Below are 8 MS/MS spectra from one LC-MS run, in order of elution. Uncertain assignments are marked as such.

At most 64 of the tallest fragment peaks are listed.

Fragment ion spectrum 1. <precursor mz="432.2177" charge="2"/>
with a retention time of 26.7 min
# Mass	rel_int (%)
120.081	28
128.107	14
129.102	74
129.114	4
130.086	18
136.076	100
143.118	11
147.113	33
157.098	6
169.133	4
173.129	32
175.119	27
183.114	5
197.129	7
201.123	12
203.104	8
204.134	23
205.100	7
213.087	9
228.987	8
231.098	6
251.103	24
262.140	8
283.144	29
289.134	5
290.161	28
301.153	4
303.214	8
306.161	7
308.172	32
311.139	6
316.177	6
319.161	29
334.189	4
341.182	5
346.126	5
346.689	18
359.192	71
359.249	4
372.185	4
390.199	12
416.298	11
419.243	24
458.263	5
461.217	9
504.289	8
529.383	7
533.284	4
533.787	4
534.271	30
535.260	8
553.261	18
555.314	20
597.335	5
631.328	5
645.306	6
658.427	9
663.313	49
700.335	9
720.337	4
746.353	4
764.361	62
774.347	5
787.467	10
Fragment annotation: 764.36 [y6]; 663.31 [y5]; 173.13 [a2]; 534.27 [y4]; 175.12 [y1]; 419.24 [y3]; 201.12 [b2]; 306.16 [y2]; 645.31 [y5-H2O]; 346.13 [int(TED)]; 183.11 [b2-H2O]; 289.13 [y2-NH3]; 746.35 [y6-H2O]; 129.11 [imm R]
First choice: VTEDLMR - 98%
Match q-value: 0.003

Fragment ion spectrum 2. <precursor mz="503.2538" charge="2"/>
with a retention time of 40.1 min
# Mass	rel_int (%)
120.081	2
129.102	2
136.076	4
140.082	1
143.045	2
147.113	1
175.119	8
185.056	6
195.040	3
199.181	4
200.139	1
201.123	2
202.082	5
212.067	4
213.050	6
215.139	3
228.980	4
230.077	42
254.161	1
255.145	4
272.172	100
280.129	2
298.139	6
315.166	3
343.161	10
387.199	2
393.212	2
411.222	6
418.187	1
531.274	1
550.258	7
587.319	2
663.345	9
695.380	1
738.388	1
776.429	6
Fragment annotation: 272.17 [y2]; 230.08 [b2]; 343.16 [b3]; 663.35 [y5]; 175.12 [y1]; 550.26 [y4]; 776.43 [y6]; 213.05 [b2-NH3]; 202.08 [a2]; 255.15 [y2-NH3]; 136.08 [imm Y]; 212.07 [b2-H2O]; 315.17 [a3]; 387.20 [y3]; 254.16 [y2-H2O]
First choice: DNLIYDPR - 90%
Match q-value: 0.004

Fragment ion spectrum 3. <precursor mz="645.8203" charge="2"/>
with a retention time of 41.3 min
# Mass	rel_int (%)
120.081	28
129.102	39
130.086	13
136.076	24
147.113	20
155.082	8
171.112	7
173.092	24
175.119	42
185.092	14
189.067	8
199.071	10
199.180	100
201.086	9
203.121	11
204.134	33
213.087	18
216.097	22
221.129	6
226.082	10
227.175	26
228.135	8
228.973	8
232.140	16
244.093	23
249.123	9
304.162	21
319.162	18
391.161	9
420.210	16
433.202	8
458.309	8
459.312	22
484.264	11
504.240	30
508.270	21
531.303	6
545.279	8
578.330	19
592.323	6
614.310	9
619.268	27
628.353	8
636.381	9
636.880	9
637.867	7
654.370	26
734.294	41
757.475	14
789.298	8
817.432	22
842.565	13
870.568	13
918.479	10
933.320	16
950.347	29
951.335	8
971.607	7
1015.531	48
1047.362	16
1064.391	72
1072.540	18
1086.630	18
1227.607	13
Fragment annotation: none made
First choice: unidentified
A peptide near this m/z would explain some peaks: NEFTTDPDPTYGITHAR, charge 3, m/z 645.63; its peaks: 175.12 [y1]; 244.09 [b2]; 391.16 [b3]; 484.26 [y4]; 654.37 [y6]; 817.43 [y7]; 918.48 [y8]; 1015.53 [y9]; 1227.61 [y11]

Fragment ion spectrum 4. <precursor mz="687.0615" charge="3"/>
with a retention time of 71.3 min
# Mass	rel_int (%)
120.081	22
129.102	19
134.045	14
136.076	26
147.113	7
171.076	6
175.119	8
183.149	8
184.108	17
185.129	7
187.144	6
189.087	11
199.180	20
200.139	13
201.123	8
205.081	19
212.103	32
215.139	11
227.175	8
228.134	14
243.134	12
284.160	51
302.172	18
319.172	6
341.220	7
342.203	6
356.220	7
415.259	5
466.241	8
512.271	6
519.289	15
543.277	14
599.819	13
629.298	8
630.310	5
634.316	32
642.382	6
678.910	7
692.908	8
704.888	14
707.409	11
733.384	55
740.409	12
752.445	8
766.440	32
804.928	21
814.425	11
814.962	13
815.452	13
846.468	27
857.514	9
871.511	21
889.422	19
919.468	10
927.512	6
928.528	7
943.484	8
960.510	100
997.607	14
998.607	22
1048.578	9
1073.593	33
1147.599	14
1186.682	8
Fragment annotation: none made
First choice: no confident match

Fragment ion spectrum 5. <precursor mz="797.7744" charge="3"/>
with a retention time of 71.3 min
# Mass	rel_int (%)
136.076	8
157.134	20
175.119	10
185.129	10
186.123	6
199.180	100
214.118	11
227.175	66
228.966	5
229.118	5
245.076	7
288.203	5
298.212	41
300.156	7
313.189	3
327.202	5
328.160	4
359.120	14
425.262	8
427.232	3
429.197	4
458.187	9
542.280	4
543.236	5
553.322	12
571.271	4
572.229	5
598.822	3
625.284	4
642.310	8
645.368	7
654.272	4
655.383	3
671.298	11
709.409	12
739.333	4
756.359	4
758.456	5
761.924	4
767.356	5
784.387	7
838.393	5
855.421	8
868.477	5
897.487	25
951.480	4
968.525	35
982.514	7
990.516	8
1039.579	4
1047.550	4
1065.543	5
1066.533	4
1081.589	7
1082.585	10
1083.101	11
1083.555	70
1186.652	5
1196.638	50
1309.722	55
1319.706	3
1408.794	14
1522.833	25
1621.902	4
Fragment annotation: none made
First choice: not identified
A peptide near this m/z would explain some peaks: IIAIDENVNVLIDATSGVQHLR, charge 3, m/z 797.44; its peaks: 175.12 [y1]; 227.18 [b2]; 288.20 [y2]; 298.21 [b3]; 425.26 [y3]; 553.32 [y4]; 709.41 [y6]; 868.48 [b8]; 897.49 [y8]; 968.53 [y9]; 982.51 [b9]; 1081.59 [b10]; 1083.56 [y10]; 1196.64 [y11]; 1309.72 [y12]; 1408.79 [y13]; 1522.83 [y14]; 1621.90 [y15]

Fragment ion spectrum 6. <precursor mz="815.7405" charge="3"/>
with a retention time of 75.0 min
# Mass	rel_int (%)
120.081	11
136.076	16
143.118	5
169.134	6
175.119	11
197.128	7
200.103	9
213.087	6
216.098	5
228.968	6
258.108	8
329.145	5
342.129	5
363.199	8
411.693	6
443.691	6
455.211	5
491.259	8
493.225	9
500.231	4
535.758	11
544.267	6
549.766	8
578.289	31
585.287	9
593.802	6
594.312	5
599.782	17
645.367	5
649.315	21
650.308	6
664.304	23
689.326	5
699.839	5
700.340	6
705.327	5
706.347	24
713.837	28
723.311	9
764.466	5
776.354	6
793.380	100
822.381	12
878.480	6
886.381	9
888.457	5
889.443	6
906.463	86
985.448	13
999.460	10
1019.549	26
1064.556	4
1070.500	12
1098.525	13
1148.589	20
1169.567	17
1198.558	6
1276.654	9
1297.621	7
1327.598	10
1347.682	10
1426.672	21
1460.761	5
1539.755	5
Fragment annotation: none made
First choice: not identified

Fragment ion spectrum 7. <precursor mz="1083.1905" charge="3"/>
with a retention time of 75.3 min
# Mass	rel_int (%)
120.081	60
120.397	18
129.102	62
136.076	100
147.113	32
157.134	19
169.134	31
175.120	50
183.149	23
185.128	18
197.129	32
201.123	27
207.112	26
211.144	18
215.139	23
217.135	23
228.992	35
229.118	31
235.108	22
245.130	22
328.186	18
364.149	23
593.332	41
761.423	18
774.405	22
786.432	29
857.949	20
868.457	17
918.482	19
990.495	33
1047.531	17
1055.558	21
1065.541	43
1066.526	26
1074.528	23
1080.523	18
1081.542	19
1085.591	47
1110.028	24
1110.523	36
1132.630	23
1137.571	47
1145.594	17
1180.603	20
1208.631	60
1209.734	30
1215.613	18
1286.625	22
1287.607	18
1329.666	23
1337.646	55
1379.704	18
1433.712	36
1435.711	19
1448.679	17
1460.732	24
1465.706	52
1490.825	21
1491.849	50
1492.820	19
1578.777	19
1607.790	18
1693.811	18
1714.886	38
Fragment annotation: 136.08 [imm Y]; 120.08 [imm F]; 175.12 [y1]; 1714.89 [y16]; 1433.71 [y13]; 207.11 [a2]; 364.15 [b3]; 235.11 [b2]; 1286.63 [y12]; 857.95 [y16(2+)]; 1215.61 [y11]; 868.46 [y8]
First choice: AYEVEGITYTYNEPAIFAEFAHDTGVLAR - 90%
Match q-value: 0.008

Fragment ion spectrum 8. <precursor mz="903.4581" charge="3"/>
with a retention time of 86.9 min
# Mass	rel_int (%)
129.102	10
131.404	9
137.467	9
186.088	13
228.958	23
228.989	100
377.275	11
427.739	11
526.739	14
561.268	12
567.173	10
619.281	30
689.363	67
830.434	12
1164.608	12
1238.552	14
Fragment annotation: none made
First choice: no peptide assigned

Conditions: Sample details: organism: Metallosphaera javensis and Candidatus Micrarchaeota ARM-1; material: whole cells; treatment: co-culture with symbiont ARM-1. Enzymatic digestion was performed using trypsin. Fragmentation by HCD; spectra measured on Orbitrap Exploris 480.